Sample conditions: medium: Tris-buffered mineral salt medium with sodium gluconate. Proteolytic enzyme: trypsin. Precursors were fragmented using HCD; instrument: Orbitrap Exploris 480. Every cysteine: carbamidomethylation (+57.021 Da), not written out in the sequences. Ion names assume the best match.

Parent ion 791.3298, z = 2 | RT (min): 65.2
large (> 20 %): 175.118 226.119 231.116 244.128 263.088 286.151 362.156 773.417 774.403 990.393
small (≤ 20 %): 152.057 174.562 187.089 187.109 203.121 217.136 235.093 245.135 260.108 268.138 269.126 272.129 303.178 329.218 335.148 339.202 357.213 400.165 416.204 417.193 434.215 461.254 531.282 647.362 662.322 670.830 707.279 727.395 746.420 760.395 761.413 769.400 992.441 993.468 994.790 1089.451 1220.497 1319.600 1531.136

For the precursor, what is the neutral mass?
The neutral mass is 1580.645 Da, from (m/z − 1.00728) × 2.

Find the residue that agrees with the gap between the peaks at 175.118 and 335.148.
With a residue mass of 160.031, cysteine (C) with carbamidomethylation matches the gap of 160.030.

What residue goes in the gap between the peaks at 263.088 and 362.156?
The residue matching the gap of 99.068 is valine (V), residue mass 99.068.

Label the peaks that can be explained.
y1 at 175.118; y2 at 335.148; y5 at 707.279; y8 at 990.393; y9 at 1089.451; y10 at 1220.497; b2 at 263.088; b3 at 362.156; a2 at 235.093; int(MV-CO) at 203.121; int(MV) at 231.116

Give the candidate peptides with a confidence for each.
MMVMVPADENECR 0.99